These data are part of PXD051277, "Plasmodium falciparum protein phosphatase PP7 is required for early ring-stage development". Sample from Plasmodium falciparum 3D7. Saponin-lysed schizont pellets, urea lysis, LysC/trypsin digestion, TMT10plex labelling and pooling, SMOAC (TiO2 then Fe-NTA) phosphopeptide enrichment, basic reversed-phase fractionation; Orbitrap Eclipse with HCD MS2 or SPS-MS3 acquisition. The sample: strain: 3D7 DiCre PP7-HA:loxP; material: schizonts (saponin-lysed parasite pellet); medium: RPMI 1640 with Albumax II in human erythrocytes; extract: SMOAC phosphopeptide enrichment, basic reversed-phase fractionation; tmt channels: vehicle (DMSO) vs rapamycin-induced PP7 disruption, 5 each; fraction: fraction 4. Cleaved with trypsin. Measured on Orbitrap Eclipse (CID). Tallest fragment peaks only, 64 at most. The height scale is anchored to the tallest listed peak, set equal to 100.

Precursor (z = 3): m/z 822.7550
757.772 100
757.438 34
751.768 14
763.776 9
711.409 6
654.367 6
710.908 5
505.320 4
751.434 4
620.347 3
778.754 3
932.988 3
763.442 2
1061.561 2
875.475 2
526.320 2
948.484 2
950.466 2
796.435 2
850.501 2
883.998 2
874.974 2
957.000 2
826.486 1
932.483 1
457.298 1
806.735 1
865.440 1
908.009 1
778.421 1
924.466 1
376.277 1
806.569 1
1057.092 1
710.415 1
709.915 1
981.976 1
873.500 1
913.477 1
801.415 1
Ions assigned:
- 376.277: y1
- 505.320: y2
- 620.347: y3
- 950.466: y6
- 654.367: y7(2+)
- 710.908: y8(2+)
- 801.415: y9(2+)
- 457.298: b2
- 865.440: b5
- 913.477: y11-17(2+)
- 526.320: b3-98
- 948.484: b6-98
- 1061.561: b7-98
- 709.915: b8-98(2+)
- 874.974: b11-98(2+)
- 932.483: b12-98(2+)
- 710.415: b8-98(2+) iso1
- 711.409: y8(2+) iso1
- 875.475: b11-98(2+) iso1
- 932.988: b12-98(2+) iso1
Leading candidate: [TMT6plex]-NIS[Phospho]QIT[Phospho]IK[TMT6plex]TNDDEK[TMT6plex]
Estimated confidence: 99%
Close rivals: none
Modified residues: a TMT 6/10/11-plex tag on the N-terminus, phosphorylation on S3, phosphorylation on T6, a TMT 6/10/11-plex tag on K8 and a TMT 6/10/11-plex tag on K14
Theoretical neutral mass: 2465.2424 Da
Precursor error: +0.3 ppm
Intensity explained: 21%
Neutral mass: 2465.243 Da
Order taken from the database: N1-I2, S3-I5, T9-D11